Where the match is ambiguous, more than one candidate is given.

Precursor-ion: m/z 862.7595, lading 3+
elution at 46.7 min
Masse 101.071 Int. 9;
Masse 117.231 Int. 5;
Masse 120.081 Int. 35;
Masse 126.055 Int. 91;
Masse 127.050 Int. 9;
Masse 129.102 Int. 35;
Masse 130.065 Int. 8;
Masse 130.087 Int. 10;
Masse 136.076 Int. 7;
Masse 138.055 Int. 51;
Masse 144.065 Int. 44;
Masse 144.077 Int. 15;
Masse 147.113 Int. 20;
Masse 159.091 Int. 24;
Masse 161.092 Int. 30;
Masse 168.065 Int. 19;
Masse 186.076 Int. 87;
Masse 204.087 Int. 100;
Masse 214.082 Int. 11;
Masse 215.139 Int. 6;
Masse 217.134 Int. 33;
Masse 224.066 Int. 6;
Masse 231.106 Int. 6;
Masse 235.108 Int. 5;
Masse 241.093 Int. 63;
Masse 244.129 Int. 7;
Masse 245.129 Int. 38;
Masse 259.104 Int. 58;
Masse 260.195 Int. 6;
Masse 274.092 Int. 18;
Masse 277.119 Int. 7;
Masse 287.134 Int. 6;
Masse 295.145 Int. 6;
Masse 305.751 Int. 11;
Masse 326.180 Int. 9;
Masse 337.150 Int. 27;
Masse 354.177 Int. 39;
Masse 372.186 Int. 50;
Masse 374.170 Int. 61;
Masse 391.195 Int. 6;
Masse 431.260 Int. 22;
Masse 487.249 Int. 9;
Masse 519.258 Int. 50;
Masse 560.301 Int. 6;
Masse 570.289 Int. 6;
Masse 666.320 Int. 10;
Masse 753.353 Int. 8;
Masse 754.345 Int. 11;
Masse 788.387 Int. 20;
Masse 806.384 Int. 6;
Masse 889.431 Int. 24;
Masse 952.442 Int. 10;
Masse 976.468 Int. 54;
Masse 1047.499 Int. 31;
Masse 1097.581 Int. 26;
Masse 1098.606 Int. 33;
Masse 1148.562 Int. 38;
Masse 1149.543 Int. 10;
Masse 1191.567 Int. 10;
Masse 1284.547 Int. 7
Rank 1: [Carbamidomethyl]-NSLFFSAQPFEITASTNNEGNLK
Certainty: weak, 40%
Other contenders: another sequence or form [weak, 60%]
Measured neutral mass: 2585.257 Da
Peak identities: 147.113: y1, 260.195: y2, 431.260: y4, 560.301: y5, 788.387: y7, 889.431: y8, 976.468: y9, 1047.499: y10, 1148.562: y11, 259.104: b2, 372.186: b3, 519.258: b4, 666.320: b5, 753.353: b6, 952.442: b8, 129.102: y1-H2O, 130.087: y1-NH3, 241.093: b2-H2O, 354.177: b3-H2O, 806.384: b7-H2O, 144.077: a1, 231.106: a2, 287.134: int(SAQ), 374.170: int(PFE), 487.249: int(PFEI), 101.071: imm(Q), 120.081: imm(F)

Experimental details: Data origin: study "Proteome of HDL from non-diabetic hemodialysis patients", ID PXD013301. The analysed material came from Homo sapiens. The peptides come from proteins digested with trypsin. For these measurements the instrument was Q Exactive.